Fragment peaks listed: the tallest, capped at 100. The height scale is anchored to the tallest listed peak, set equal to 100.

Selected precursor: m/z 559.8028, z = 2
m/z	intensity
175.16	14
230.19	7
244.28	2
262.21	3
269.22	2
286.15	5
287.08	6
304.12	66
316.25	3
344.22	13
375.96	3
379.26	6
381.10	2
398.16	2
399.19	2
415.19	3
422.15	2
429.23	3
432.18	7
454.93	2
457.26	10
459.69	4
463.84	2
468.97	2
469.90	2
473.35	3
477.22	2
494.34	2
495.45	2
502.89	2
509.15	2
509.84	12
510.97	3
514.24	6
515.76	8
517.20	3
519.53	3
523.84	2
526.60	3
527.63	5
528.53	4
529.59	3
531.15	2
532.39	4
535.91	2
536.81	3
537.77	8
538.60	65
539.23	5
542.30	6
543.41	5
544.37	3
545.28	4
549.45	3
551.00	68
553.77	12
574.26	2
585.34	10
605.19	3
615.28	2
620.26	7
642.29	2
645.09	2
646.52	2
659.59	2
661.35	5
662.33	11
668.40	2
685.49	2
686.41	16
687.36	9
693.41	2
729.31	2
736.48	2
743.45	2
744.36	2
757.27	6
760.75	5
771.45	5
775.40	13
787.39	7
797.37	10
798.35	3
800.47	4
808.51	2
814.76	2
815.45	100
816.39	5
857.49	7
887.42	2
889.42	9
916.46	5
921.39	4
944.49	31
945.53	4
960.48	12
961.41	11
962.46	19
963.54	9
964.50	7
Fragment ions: 175.16 [y1 +R]; 304.12 [y2 +E]; 605.19 [y5 +ATE]; 662.33 [y6 +G]; 775.40 [y7 +L]; 344.22 [b1 +(tmt)-N]; 457.26 [b2 +L]; 514.24 [b3 +G]; 585.34 [b4 +A]; 686.41 [b5 +T]; 815.45 [b6 +E]; 944.49 [b7 +E]; 286.15 [y2-H2O]; 415.19 [y3-H2O]; 517.20 [y4-NH3]; 668.40 [b5-H2O]; 797.37 [b6-H2O]; 316.25 [a1]; 429.23 [a2]; 551.00 [p-H2O++]; 687.36 [b5 isotope]; 816.39 [b6 isotope]; 945.53 [b7 isotope]
Assignment: (tmt)-NLGATEER
Match confidence: 99%
Could also be: n/a
Modified residues: a TMT 6/10/11-plex tag on the N-terminus | Mass error: -1.8 ppm | Explained intensity: 52% | Neutral mass: 1117.591 Da

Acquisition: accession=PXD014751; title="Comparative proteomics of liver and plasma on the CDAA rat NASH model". The biological material was derived from Rattus norvegicus. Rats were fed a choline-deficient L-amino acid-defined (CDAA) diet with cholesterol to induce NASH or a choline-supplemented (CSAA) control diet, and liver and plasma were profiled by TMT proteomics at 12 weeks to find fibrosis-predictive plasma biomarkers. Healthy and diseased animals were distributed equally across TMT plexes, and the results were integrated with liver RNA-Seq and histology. Protein cleavage by trypsin. Spectra were recorded on Orbitrap Fusion Lumos using CID fragmentation. Fragments were measured at unit resolution, so match them within 0.5 m/z.